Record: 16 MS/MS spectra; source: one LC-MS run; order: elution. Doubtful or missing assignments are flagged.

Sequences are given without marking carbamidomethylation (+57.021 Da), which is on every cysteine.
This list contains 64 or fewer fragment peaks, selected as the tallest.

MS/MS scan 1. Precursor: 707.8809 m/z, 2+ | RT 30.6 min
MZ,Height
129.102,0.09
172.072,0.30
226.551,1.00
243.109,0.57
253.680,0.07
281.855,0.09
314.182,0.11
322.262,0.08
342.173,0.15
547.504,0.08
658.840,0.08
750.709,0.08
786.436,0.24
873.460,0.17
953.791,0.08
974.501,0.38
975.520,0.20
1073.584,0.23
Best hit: GNAVVTSPNTVEVK
Probability correct: 0.90
Backbone bonds with an ion: 6 of 13
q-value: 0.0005
Precursor neutral mass: 1413.747 Da
Residues whose order the peaks leave open: G1-N2, P8-K14
Ions assigned: y(1)-H2O+ = 129.10, b(2)+ = 172.07, b(3)+ = 243.11, a(4)+ = 314.18, b(4)+ = 342.17, y(7)+ = 786.44, y(8)+ = 873.46, y(9)+ = 974.50, y(10)+ = 1073.58

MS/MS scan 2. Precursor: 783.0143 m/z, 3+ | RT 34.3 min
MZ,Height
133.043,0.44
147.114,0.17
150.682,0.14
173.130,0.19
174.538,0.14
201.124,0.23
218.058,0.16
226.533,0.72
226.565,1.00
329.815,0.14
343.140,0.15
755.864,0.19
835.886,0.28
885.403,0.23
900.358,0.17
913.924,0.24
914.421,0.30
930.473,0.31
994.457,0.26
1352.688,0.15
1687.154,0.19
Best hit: no peptide assigned
Precursor neutral mass: 2346.021 Da

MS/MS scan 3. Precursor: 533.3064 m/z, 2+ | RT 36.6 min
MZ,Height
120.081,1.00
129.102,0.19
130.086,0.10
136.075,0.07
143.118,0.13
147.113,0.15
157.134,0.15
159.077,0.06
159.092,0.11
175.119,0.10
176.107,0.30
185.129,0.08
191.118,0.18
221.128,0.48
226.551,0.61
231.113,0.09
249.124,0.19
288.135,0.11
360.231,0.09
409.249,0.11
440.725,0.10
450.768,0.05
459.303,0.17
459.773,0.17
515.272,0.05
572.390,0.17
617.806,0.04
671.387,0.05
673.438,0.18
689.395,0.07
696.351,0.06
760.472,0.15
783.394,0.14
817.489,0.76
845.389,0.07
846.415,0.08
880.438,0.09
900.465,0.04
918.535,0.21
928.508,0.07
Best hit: FTGSTLVGRK
Probability correct: 0.99
Backbone bonds with an ion: 8 of 9
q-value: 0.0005
Precursor neutral mass: 1064.598 Da
Residues whose order the peaks leave open: G8-R9
Ions assigned: F immonium = 120.08, y(1)-H2O+ = 129.10, y(1)-NH3+ = 130.09, y(1)+ = 147.11, int(TG) = 159.08, a(2)+ = 221.13, b(2)-H2O+ = 231.11, b(2)+ = 249.12, b(3)-H2O+ = 288.14, y(3)+ = 360.23, y(8)++ = 409.25, y(9)-H2O++ = 450.77, y(4)+ = 459.30, y(9)++ = 459.77, y(5)+ = 572.39, y(6)+ = 673.44, y(7)+ = 760.47, y(8)+ = 817.49, y(9)+ = 918.54

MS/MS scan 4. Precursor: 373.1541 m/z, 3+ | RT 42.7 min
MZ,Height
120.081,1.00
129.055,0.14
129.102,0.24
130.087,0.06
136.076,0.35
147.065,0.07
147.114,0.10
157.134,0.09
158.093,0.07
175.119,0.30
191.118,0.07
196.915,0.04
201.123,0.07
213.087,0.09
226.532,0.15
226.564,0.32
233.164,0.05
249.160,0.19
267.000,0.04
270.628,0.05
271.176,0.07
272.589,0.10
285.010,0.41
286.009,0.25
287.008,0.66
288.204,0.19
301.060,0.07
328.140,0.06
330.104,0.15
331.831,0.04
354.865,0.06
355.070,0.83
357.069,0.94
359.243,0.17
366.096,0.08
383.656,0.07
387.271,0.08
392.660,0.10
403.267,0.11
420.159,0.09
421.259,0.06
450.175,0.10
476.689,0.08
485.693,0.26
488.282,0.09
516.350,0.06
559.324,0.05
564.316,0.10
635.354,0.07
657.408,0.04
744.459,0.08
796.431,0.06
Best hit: FADEDDVLR with a calcium ion in place of two protons (+37.947 Da) (unlocalised)
Probability correct: 0.90
Precursor neutral mass: 1116.440 Da
Ions assigned: F immonium = 120.08, y(1)-NH3+ = 158.09, y(1)+ = 175.12, a(2)+ = 191.12, y(4)++ = 270.63, y(2)-NH3+ = 271.18, y(2)+ = 288.20, y(5)++ = 328.14, y(6)-H2O++ = 383.66, y(3)+ = 387.27, y(6)++ = 392.66, y(7)++ = 450.18, y(8)-H2O++ = 476.69, y(8)++ = 485.69

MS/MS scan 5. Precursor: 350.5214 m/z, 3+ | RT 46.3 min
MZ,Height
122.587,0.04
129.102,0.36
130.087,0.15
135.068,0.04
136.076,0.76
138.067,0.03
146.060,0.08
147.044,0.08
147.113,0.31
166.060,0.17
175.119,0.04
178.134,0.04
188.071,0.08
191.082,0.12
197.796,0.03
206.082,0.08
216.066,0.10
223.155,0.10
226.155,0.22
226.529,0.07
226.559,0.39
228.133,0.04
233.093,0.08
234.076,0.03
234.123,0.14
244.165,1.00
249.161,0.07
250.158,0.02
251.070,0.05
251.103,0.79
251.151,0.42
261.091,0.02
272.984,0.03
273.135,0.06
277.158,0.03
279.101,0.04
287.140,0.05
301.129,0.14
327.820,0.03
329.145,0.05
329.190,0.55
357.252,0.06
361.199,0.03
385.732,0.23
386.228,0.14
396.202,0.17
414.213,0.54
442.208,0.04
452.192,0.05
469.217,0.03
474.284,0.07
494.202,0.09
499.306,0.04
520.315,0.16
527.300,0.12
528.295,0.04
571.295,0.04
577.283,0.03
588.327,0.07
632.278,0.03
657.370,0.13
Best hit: DYLHYIPK as its M+1 isotope
Probability correct: 0.99
Backbone bonds with an ion: 6 of 7
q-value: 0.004
Precursor neutral mass: 1048.542 Da (M+1 peak)
Residues whose order the peaks leave open: D1-Y2
Ions assigned: y(2)++ = 122.59, y(1)-H2O+ = 129.10, y(1)-NH3+ = 130.09, Y immonium = 136.08, y(1)+ = 147.11, int(LH-CO) = 223.16, y(2)-H2O+ = 226.16, y(2)+ = 244.17, a(2)+ = 251.10, int(LH) = 251.15, b(2)-H2O+ = 261.09, int(HY-CO) = 273.14, b(2)+ = 279.10, int(HY) = 301.13, y(5)++ = 329.19, y(3)+ = 357.25, y(6)++ = 385.73, int(YLH) = 414.21, y(4)+ = 520.32, int(LHYI) = 527.30, y(5)+ = 657.37

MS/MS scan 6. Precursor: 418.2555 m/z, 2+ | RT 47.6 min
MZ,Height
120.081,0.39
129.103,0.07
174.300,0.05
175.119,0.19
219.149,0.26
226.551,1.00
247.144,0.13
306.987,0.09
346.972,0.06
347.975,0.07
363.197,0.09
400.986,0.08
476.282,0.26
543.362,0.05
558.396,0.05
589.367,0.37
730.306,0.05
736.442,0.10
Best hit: VFLLSTR
Probability correct: 0.50
Other possibilities: VFILSTR, 0.50
Leucine and isoleucine cannot be told apart here.
Precursor neutral mass: 834.496 Da
Ions assigned (first sequence): F immonium = 120.08, y(1)+ = 175.12, a(2)+ = 219.15, b(2)+ = 247.14, y(3)+ = 363.20, y(4)+ = 476.28, y(5)+ = 589.37, y(6)+ = 736.44

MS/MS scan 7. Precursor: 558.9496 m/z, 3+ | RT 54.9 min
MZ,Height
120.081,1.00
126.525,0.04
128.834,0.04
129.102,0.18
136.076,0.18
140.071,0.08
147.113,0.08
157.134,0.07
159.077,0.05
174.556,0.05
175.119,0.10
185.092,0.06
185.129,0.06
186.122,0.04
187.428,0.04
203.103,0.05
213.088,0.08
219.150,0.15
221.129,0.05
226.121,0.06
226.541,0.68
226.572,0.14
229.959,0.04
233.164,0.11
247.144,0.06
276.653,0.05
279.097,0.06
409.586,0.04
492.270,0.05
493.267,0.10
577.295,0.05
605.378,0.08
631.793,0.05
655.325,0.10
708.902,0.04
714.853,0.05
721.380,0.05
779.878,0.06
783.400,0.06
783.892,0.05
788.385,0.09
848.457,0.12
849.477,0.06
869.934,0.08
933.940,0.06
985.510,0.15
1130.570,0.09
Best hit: VFNNSQHGADLFGLR
Probability correct: 0.85
Backbone bonds with an ion: 6 of 14
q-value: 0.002
Precursor neutral mass: 1673.827 Da
Residues whose order the peaks leave open: N3-Q6, G8-D10, L11-L14
Ions assigned: F immonium = 120.08, y(1)+ = 175.12, a(2)+ = 219.15, b(2)+ = 247.14, y(9)++ = 493.27, y(5)+ = 605.38, y(13)++ = 714.85, y(14)-NH3++ = 779.88, y(14)++ = 788.39, y(8)+ = 848.46, y(9)+ = 985.51

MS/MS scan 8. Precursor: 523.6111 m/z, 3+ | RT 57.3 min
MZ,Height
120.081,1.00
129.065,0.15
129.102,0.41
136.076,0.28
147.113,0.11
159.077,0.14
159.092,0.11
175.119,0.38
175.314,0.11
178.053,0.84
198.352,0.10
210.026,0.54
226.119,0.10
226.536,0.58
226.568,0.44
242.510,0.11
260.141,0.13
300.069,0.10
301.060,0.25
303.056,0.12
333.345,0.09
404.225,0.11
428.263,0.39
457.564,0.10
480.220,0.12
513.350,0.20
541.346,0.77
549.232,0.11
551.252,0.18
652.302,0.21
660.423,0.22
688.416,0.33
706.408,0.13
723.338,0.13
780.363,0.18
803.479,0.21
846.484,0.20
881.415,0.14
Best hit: RGTLLFTGATASW[Dioxidation]R
Probability correct: 0.90
Backbone bonds with an ion: 9 of 13
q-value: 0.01
Precursor neutral mass: 1567.811 Da
Residues whose order the peaks leave open: R1-L4, S12-W13
Ions assigned: F immonium = 120.08, int(GA) = 129.07, int(GT) = 159.08, W immonium = 159.09, y(1)+ = 175.12, b(4)+ = 428.26, y(3)+ = 480.22, a(5)+ = 513.35, b(5)+ = 541.35, y(4)+ = 551.25, y(5)+ = 652.30, a(6)+ = 660.42, b(6)+ = 688.42, y(6)+ = 723.34, y(7)+ = 780.36, b(8)+ = 846.48, y(8)+ = 881.42

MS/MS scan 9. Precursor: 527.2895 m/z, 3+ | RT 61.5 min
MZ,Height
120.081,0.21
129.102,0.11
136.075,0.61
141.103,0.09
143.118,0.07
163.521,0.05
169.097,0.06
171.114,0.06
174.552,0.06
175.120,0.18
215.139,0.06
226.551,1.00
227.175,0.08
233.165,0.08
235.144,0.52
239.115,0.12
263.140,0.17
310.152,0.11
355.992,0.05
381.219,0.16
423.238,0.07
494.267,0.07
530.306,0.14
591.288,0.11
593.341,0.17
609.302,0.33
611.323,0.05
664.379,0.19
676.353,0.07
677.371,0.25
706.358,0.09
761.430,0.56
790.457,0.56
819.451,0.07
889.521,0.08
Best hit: THALADPLPAGTVFR[Methyl]
Probability correct: 0.25
Precursor neutral mass: 1578.847 Da
Ions assigned: F immonium = 120.08, b(2)+ = 239.12, b(3)+ = 310.15, y(7)++ = 381.22, b(4)+ = 423.24, b(5)+ = 494.27, b(6)-H2O+ = 591.29, y(5)+ = 593.34, b(6)+ = 609.30, y(6)+ = 664.38, b(7)+ = 706.36, y(7)+ = 761.43, b(8)+ = 819.45

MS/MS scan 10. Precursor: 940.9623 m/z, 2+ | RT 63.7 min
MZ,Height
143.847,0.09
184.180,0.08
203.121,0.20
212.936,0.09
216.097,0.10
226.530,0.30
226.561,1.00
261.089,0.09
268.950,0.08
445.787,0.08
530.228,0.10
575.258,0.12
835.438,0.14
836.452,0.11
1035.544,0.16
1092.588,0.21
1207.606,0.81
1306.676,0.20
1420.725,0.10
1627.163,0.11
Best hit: VMETNVN[Deamidated]GSLFTAQAAAR
Probability correct: 0.90
Backbone bonds with an ion: 6 of 17
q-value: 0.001
Precursor neutral mass: 1879.910 Da
Residues whose order the peaks leave open: V1-T4, S9-L10, F11-R18
Ions assigned: a(2)+ = 203.12, int(TN) = 216.10, int(ME) = 261.09, b(5)+ = 575.26, y(8)+ = 835.44, y(10)+ = 1035.54, y(11)+ = 1092.59, y(12)+ = 1207.61, y(13)+ = 1306.68, y(14)+ = 1420.73

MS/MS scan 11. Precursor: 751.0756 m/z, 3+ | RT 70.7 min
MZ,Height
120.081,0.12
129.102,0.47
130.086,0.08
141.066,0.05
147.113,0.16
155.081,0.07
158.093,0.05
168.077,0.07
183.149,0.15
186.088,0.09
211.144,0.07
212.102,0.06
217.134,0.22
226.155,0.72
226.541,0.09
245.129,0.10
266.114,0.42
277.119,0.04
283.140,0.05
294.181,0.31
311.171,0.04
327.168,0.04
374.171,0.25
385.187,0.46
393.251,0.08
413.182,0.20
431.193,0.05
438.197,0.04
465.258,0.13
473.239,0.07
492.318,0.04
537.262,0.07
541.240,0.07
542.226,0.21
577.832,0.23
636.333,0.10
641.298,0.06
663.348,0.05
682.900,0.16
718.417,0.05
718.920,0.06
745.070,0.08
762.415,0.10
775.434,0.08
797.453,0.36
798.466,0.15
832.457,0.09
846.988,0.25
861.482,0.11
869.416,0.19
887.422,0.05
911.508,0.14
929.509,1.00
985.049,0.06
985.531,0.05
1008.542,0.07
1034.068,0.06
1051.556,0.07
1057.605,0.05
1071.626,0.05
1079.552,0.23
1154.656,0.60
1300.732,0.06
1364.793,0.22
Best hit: QGPFEVGTAPIPKPGPGEVVFK
Probability correct: 0.75
Precursor neutral mass: 2250.205 Da
Ions assigned: F immonium = 120.08, y(1)-H2O+ = 129.10, y(1)-NH3+ = 130.09, y(1)+ = 147.11, int(GP) = 155.08, a(2)+ = 158.09, b(2)-H2O+ = 168.08, int(PI-CO) = 183.15, b(2)+ = 186.09, int(PI) = 211.14, int(GPG) = 212.10, int(PF-CO) = 217.13, int(PK) = 226.16, int(PF) = 245.13, b(3)-NH3+ = 266.11, int(FE) = 277.12, b(3)+ = 283.14, y(2)+ = 294.18, int(GTAP) = 327.17, int(PFE) = 374.17, y(3)+ = 393.25, b(4)-NH3+ = 413.18, int(GPFE) = 431.19, int(PGPGE) = 438.20, y(9)++ = 465.26, int(PFEV) = 473.24, y(4)+ = 492.32, b(5)-H2O+ = 541.24, b(5)-NH3+ = 542.23, y(11)++ = 577.83, b(6)-NH3+ = 641.30, y(13)++ = 682.90, y(14)++ = 718.42, y(14)++ iso1 = 718.92, p-H2O+++ = 745.07, y(7)+ = 775.43, y(16)++ = 797.45, y(8)+ = 832.46, y(17)++ = 846.99, b(9)-H2O+ = 869.42, b(9)+ = 887.42, y(18)++ = 911.51, y(9)+ = 929.51, y(19)++ = 985.05, y(10)+ = 1057.61, b(11)-H2O+ = 1079.55, y(11)+ = 1154.66, y(13)+ = 1364.79

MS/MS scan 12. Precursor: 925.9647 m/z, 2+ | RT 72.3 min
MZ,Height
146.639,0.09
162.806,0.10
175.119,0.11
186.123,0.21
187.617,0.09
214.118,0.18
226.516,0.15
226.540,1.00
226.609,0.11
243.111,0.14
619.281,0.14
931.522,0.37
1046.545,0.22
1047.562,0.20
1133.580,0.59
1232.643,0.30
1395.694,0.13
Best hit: NVQNYVSN[Deamidated]GLSVIESAR
Probability correct: 0.90
Backbone bonds with an ion: 7 of 16
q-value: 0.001
Precursor neutral mass: 1849.915 Da
Residues whose order the peaks leave open: N1-V2, Q3-N4, G9-A16
Ions assigned: y(1)+ = 175.12, a(2)+ = 186.12, b(2)+ = 214.12, int(QN) = 243.11, b(5)+ = 619.28, y(9)+ = 931.52, y(10)+ = 1046.55, y(11)+ = 1133.58, y(12)+ = 1232.64, y(13)+ = 1395.69

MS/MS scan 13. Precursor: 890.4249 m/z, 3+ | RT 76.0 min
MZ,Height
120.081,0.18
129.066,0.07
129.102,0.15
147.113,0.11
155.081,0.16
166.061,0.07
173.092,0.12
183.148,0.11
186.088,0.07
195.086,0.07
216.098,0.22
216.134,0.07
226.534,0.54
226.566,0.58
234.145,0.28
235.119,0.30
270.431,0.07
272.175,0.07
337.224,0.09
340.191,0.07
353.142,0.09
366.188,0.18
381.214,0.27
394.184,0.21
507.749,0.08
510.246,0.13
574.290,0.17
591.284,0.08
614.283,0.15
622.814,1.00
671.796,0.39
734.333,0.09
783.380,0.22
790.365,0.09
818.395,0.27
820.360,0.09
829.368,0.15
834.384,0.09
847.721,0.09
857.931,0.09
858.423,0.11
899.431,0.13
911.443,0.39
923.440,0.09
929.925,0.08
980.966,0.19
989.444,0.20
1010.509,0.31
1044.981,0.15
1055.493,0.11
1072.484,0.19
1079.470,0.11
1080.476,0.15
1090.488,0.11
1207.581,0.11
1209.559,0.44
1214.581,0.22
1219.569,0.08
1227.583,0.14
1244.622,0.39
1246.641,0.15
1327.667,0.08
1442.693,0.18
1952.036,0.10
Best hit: TNPGPLENMLNQDPHVQSSVMFGR as its M+1 isotope
Probability correct: 0.90
Backbone bonds with an ion: 10 of 23
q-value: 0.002
Precursor neutral mass: 2668.253 Da (M+1 peak)
Residues whose order the peaks leave open: T1-N2, P3-L6, E7-N8, L10-D13, S18-V20, M21-R24
Ions assigned: F immonium = 120.08, b(2)+ = 216.10, b(4)-NH3+ = 353.14, y(4)+ = 510.25, y(10)++ = 574.29, y(11)++ = 622.81, y(7)+ = 783.38, y(22)+++ = 818.40, y(15)++ = 857.93, y(8)+ = 911.44, y(16)++ = 923.44, y(9)+ = 1010.51, y(18)++ = 1044.98, y(11)-NH3+ = 1227.58, y(11)+ = 1244.62

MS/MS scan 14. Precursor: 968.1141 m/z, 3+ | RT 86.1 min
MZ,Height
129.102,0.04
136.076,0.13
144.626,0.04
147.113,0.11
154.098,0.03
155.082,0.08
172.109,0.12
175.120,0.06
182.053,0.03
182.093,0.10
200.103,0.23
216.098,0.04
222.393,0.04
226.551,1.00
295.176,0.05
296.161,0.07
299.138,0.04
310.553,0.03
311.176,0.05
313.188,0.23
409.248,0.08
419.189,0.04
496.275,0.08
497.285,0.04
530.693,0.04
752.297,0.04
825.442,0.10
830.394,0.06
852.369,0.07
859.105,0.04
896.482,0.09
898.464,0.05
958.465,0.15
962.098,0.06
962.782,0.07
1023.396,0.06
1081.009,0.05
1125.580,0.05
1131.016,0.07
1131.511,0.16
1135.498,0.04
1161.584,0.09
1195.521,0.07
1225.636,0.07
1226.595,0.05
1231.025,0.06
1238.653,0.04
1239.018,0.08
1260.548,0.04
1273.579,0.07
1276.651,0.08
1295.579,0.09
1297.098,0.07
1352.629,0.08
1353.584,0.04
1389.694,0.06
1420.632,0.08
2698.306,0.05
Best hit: QAILSETGGGETTSCYTDLASELSYVK, carrying a sodium ion in place of a proton (+21.982 Da) at an undetermined site
Probability correct: 0.40
Precursor neutral mass: 2901.320 Da
Ions assigned: y(1)-H2O+ = 129.10, Y immonium = 136.08, y(1)+ = 147.11, a(2)+ = 172.11, b(2)-H2O+ = 182.09, b(2)+ = 200.10, int(TGG) = 216.10, b(3)-H2O+ = 295.18, b(3)-NH3+ = 296.16, b(3)+ = 313.19, y(3)+ = 409.25, y(4)+ = 496.28, y(7)+ = 825.44, y(8)+ = 896.48, p-H2O+++ = 962.10, y(21)++ = 1131.02, y(21)++ iso1 = 1131.51, y(22)++ = 1195.52, y(11)+ = 1225.64, y(23)++ = 1239.02, y(24)++ = 1295.58

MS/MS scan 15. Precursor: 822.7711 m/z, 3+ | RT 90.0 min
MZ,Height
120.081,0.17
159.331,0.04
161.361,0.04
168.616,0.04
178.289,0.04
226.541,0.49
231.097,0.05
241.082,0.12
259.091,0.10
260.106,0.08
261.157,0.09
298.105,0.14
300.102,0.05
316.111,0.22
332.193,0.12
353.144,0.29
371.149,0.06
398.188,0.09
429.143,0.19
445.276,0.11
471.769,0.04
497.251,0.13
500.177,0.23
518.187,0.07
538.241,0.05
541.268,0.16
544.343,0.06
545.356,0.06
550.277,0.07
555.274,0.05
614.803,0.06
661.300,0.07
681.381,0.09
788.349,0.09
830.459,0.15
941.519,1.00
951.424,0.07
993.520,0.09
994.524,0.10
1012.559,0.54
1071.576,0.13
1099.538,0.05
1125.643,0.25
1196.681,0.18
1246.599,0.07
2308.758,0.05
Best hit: RAETQDSPLTFILYPEGTLVSK as its M+1 isotope
Probability correct: 0.60
Precursor neutral mass: 2465.291 Da (M+1 peak)
Ions assigned: F immonium = 120.08, b(10)-H2O++ = 541.27, b(11)-H2O++ = 614.80, b(7)+ = 788.35, y(8)+ = 830.46, y(9)+ = 993.52, y(9)+ iso1 = 994.52, b(10)+ = 1099.54, b(11)+ = 1246.60

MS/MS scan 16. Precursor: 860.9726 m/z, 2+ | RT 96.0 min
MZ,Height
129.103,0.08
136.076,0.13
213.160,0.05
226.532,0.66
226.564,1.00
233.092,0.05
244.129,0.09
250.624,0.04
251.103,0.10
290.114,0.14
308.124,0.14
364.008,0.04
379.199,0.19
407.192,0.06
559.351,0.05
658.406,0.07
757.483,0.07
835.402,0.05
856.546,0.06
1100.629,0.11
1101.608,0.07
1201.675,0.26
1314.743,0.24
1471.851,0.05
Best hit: none found
Precursor neutral mass: 1719.931 Da

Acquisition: The sample derives from Fomitopsis pinicola. Proteins were cut into peptides with trypsin. MS instrument: Orbitrap Exploris 480.